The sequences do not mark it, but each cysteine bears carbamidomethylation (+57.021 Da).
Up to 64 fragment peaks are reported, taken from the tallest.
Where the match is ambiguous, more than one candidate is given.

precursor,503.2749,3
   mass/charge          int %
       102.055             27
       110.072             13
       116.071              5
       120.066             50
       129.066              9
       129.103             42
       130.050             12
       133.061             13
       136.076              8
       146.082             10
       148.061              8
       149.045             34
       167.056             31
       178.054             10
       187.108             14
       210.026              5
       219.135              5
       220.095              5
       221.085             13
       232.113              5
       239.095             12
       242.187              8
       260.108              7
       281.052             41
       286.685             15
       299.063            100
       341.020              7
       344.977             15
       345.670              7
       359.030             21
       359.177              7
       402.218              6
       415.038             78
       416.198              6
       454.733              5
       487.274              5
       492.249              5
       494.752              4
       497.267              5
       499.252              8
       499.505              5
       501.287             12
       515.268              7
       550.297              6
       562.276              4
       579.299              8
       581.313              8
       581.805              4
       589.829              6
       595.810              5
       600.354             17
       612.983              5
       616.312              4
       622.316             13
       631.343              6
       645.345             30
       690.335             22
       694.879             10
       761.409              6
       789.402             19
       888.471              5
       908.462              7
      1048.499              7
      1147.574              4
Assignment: LKCVVPGQAHAQVT
Chance of being right: 99%
Mods: only the fixed ones
Molecular formula: C65H110N20O19S
Mass error: +3.4 ppm
Explained intensity: 25%
Cleavages seen: 7 of 13
Taxon: Homo sapiens
Measured neutral mass: 1506.803 Da
Fragment assignments: y1 = 120.066, y2 = 219.135, y9 = 908.462, y9²⁺ = 454.733, b2 = 242.187, b3 = 402.218, b4 = 501.287, b5 = 600.354, b11²⁺ = 581.313, b12²⁺ = 645.345, b13²⁺ = 694.879, y1-H2O = 102.055, precursor-H2O³⁺ = 497.267, internal CVV = 359.177, internal KCVV = 487.274, internal PGQAHA = 562.276, H immonium = 110.072

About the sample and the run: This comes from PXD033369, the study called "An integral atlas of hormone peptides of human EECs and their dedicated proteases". Organism: Homo sapiens. Conditions of this sample: genotype: wild type. Keep in mind that nobody digested this sample with a protease before measuring it. Source instrument: Orbitrap Exploris 480.